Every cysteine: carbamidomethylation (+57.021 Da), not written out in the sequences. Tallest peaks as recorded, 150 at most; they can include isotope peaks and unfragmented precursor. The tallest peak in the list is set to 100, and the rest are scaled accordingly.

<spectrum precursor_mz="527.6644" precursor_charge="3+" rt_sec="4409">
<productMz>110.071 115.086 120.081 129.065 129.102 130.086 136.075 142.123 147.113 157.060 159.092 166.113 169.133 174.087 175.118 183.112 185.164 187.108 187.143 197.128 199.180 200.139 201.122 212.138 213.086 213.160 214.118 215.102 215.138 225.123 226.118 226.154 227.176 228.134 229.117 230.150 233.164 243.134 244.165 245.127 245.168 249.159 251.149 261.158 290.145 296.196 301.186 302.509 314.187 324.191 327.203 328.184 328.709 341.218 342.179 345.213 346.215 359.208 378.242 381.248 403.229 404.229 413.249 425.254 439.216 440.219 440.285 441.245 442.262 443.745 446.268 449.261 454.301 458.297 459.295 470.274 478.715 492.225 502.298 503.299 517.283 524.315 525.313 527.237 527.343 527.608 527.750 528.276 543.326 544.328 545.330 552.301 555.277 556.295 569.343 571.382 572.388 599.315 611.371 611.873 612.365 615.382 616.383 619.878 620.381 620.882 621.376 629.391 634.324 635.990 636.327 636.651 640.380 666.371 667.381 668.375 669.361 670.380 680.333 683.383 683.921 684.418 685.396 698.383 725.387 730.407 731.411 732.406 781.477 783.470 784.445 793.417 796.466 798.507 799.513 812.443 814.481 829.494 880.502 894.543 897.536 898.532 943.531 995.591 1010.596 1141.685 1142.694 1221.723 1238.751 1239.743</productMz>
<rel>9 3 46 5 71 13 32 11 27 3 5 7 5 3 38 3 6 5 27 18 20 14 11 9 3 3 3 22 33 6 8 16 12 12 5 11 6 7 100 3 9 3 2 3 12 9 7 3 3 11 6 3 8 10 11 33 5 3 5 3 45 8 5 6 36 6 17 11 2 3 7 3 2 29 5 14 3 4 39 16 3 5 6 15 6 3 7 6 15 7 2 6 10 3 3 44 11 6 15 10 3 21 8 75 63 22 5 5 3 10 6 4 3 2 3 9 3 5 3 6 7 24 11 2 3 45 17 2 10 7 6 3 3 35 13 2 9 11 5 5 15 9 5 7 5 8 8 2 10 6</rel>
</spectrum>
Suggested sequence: ITKPPFVNLIITPK (prob. 0.99)
Intensity explained: 53%; Bonds covered: 10 of 13; Precursor neutral mass: 1579.971 Da; Order not shown by the fragments: I1-T2, P5-V7
Ion assignments:
147.113: y1
244.165: y2
345.213: y3
458.297: y4
571.382: y5
798.507: y7
1141.685: y10
1238.751: y11
619.878: y11++
683.921: y12++
215.138: b2
440.285: b4
783.470: b7
449.261: b8++
1010.596: b9
129.102: y1-H2O
130.086: y1-NH3
226.154: y2-H2O
327.203: y3-H2O
328.184: y3-NH3
781.477: y7-NH3
1221.723: y11-NH3
611.371: y11-NH3++
197.128: b2-H2O
212.138: b4-NH3++
667.381: b6-NH3
880.502: b8-NH3
187.143: a2
199.180: internal-LI-CO
200.139: internal-NL-CO
214.118: internal-VN
227.176: internal-LI
228.134: internal-NL
230.150: internal-TK
245.127: internal-PF
341.218: internal-NLI
342.179: internal-PPF
454.301: internal-NLII
470.274: internal-KPPF
668.375: internal-PPFVNL
120.081: imm(F)
245.168: y2 isotope
346.215: y3 isotope
572.388: y5 isotope
611.873: y11-NH3++ isotope
620.381: y11++ isotope
620.882: y11++ 2nd isotope
799.513: y7 isotope
1142.694: y10 isotope

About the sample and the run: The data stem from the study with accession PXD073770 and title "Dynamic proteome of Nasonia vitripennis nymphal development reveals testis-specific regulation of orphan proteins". Taxon: Nasonia vitripennis. Proteomic profiling of heads, legs and testes of Nasonia vitripennis males across four successive pupal stages (white, red-eyed white, bicolor, black nymph), with a focus on testis differentiation. Each tissue and stage was sampled as three independent pools of 64 wasps. Proteins were digested with trypsin. Data were collected on Q Exactive HF.